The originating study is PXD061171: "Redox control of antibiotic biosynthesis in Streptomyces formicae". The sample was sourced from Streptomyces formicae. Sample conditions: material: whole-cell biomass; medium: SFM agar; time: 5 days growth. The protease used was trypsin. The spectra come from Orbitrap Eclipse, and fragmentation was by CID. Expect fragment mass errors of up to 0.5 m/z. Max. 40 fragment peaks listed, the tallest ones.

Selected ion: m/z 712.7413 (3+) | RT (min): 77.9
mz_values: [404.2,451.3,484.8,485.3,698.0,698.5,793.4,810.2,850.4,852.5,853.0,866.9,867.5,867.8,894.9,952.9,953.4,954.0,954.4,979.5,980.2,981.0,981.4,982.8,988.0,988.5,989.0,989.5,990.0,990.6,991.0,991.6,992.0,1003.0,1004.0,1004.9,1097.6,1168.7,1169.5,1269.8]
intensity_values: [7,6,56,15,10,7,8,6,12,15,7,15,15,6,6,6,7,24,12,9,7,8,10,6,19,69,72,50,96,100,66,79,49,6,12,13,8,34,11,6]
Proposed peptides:
#1 (tmtpro)-VNAFGFVETPYRK(tmtpro) (90%)
Chemical formula: C88[13C]14H156N20[15N]4O25
Mass error: -0.2 ppm
Backbone bonds with an ion: 7 of 12
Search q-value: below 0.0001
Protein match: DNA-directed RNA polymerase subunit beta (rpoB, A0A291QE99)
Residues: 492-504
Species: Streptomyces formicae
Neutral mass: 2135.202 Da
Residues whose order the peaks leave open: A3-G5, F6-V7, P10-R12
Interpreted peaks:
  404.2 b1
  451.3 y1
  484.8 y5²⁺
  793.4 b5
  810.2 y11²⁺
  850.4 y4-NH3
  866.9 y12²⁺
  867.5 y4
  1097.6 y6
  1168.7 b8
  1169.5 b8 isotope
  1269.8 b9